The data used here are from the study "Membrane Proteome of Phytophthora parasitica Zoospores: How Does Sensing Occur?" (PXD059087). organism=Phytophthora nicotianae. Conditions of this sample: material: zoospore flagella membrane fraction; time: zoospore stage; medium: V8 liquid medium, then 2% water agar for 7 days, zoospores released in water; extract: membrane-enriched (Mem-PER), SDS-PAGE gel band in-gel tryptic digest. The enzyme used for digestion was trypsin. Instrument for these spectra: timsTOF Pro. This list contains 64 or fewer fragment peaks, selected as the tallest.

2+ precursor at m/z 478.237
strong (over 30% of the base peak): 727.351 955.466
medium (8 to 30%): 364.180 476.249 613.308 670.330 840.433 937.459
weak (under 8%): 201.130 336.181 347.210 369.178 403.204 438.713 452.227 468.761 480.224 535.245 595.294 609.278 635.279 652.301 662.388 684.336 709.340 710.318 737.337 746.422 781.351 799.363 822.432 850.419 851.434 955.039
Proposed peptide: DLGGHETAR, 0.99
Share of listed intensity explained: 85%; Peptide ends: one end was not made by the enzyme; Stretches of unproven order: E6-T7
Fragment matches: 364.18 -> y7^2; 452.23 -> a5; 476.25 -> y4; 480.22 -> b5; 595.29 -> y5-18; 613.31 -> y5; 670.33 -> y6; 709.34 -> y7-18; 710.32 -> b7; 727.35 -> y7; 781.35 -> b8; 822.43 -> y8-18; 840.43 -> y8; 955.47 -> p